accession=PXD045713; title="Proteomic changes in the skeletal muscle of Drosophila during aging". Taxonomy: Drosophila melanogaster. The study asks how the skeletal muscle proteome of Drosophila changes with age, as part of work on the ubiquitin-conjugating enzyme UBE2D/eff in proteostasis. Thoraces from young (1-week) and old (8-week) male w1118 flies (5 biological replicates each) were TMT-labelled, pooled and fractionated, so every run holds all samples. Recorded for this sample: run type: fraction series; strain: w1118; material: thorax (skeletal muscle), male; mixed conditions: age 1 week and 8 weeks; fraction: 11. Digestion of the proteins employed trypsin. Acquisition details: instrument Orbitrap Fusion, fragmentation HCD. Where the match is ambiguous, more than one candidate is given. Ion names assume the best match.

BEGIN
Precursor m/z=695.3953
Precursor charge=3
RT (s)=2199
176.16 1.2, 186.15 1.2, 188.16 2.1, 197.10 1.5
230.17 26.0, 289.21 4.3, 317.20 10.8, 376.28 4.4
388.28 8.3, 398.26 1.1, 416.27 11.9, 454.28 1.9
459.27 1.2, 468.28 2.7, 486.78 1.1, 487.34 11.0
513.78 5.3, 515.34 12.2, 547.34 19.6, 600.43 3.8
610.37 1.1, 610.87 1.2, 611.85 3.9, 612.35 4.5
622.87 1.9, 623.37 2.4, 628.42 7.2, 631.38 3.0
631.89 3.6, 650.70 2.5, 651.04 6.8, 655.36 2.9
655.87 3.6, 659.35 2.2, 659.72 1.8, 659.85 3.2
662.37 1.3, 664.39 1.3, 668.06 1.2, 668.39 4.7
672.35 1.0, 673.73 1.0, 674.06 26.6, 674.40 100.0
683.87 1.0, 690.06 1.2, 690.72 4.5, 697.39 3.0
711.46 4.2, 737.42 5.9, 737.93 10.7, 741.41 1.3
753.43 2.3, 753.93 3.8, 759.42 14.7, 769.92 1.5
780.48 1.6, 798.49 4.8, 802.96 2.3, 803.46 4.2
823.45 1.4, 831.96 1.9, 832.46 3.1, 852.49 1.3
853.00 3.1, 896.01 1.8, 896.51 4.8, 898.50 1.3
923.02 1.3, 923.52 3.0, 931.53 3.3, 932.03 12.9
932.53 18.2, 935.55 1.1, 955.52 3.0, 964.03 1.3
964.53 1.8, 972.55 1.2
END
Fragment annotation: y1 (376.28), y3 (547.34), y4 (662.37), y5 (759.42), y7 (972.55), y7++ (486.78), y9++ (611.85), y10++ (655.36), b1 (317.20), b2 (416.27), b3 (515.34), b4 (628.42), y5-H2O (741.41), y6-NH3 (898.50), y7-NH3 (955.52), b2-H2O (398.26), b5-CH4SO (711.46), b6-CH4SO (798.49), b7-CH4SO (935.55), a1 (289.21), a2 (388.28), a3 (487.34), a4 (600.43), precursor-CH4SO+++ (674.06), cleaved tag (230.17), y9++ 13C (612.35), y10++ 13C (655.87)
Peptide: (tmt)-SVVLM(ox)SHLGRPDGNK(tmt) [99%]
Modifications: a TMT 6/10/11-plex tag on the N-terminus, oxidation on M5 and a TMT 6/10/11-plex tag on K15
Chemical formula: C84[13C]8H156N24[15N]2O26S
Calculated mass: 2083.1614 Da
Error: +1.3 ppm
Matched intensity: 43%
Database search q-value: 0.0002
From protein: Phosphoglycerate kinase (Pgk, Q01604)
Protein positions: 56-70